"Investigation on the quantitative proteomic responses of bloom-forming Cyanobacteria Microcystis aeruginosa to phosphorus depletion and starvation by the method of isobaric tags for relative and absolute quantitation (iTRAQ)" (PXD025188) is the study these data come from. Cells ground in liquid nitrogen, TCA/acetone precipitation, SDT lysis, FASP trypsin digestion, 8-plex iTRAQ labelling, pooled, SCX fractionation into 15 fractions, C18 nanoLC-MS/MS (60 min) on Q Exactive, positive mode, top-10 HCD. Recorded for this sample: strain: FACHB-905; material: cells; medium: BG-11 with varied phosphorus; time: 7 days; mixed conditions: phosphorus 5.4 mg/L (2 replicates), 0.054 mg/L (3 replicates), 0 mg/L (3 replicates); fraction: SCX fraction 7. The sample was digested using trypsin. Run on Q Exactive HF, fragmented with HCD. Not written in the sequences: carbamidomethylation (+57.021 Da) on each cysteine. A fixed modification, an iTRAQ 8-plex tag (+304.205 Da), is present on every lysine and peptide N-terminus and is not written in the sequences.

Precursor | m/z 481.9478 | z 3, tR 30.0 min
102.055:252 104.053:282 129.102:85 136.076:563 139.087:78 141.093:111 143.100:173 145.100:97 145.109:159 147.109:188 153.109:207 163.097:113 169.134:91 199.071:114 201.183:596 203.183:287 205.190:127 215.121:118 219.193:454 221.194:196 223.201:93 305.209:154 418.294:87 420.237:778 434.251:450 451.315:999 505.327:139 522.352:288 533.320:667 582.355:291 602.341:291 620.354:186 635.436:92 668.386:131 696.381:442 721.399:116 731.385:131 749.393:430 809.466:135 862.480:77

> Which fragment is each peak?
102.055: immonium E, 104.053: immonium M, 305.209: tag ion, 420.237: b1, 451.315: y1, 505.327: a2, 533.320: b2, 582.355: y2, 602.341: b3-H2O, 620.354: b3, 721.399: a4, 731.385: b4-H2O, 749.393: b4, 862.480: b5

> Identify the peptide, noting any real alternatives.
DLSELMK [99%]

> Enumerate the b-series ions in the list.
b1, b2, b3, b4 and b5.